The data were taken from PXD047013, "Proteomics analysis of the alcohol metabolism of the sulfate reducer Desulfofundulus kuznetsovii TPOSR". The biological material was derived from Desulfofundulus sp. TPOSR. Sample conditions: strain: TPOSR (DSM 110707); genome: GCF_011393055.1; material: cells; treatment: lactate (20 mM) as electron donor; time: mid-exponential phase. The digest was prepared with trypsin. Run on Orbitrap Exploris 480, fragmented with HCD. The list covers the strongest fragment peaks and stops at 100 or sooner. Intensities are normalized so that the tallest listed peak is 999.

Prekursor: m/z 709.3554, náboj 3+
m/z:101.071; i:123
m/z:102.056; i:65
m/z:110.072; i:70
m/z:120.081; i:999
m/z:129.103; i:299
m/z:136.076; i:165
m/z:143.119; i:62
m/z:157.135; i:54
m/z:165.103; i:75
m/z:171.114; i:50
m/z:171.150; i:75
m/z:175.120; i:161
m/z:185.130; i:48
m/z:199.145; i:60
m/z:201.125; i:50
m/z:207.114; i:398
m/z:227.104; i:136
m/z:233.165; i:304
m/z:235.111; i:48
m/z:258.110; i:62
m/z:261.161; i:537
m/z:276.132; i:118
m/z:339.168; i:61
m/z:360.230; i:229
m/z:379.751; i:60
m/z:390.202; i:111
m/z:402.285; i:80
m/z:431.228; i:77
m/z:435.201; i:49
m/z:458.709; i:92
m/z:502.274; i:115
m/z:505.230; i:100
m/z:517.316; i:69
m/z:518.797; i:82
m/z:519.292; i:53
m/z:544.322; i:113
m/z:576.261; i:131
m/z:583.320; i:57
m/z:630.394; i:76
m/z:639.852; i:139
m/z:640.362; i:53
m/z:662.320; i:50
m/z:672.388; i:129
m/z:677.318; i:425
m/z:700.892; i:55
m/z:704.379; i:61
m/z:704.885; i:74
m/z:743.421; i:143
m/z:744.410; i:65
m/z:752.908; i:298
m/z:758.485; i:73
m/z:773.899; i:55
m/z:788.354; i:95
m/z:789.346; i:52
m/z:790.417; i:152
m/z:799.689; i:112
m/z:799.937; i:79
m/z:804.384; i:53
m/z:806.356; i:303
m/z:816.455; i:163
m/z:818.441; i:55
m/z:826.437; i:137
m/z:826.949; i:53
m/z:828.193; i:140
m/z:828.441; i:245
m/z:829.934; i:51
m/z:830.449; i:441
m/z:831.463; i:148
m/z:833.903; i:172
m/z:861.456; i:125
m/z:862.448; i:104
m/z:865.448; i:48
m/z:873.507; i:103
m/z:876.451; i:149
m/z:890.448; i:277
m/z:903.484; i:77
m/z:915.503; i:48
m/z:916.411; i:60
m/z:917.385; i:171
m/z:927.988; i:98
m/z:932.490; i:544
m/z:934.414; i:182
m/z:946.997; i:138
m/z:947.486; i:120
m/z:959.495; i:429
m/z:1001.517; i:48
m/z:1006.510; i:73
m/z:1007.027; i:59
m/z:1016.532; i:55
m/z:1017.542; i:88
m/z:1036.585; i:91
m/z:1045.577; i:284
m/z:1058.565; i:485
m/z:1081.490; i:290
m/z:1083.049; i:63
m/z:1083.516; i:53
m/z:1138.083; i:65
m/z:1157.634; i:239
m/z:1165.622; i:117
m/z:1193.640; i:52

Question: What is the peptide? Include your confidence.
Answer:
1. KAGYEQIAAIFQETADNEK (confident)

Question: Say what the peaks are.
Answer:
immonium Q: 101.071
immonium E: 102.056
immonium F: 120.081
y1-H2O: 129.103
immonium Y: 136.076
b6^2: 339.168
y3: 390.202
b8^2: 431.228
y8-H2O^2: 458.709
y4: 505.230
y5: 576.261
b6: 677.318
y7-H2O: 788.354
y7-NH3: 789.346
b7: 790.417
y7: 806.356
b8: 861.456
y8-H2O: 916.411
y8-NH3: 917.385
b9: 932.490
y8: 934.414
b10: 1045.577
y9: 1081.490